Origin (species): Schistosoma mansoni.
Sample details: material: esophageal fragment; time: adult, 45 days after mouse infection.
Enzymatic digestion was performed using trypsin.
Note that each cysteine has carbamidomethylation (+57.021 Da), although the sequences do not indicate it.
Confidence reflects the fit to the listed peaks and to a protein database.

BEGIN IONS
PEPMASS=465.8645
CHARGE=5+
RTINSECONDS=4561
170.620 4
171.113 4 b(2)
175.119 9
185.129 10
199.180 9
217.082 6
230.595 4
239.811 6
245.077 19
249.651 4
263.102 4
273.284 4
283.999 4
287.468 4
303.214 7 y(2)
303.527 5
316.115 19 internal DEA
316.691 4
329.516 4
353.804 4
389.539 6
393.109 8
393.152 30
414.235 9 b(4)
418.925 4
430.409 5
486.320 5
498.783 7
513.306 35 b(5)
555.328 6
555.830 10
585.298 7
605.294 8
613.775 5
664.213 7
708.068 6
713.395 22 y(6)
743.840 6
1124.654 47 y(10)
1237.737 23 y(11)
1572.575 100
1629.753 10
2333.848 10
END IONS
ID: GLKDVFDEAILAALRPPTDRK [probable, 90%]
Chemical formula: C104H173N29O31; Calculated monoisotopic mass: 2324.2852 Da; Error: +0.4 ppm; Share of listed intensity explained: 33%; Cleavages seen: 7 of 20; Measured neutral mass: 2324.286 Da; Residues whose order the peaks leave open: G1-L2, K3-D4, F6-I10, A12-R15, P16-D19, R20-K21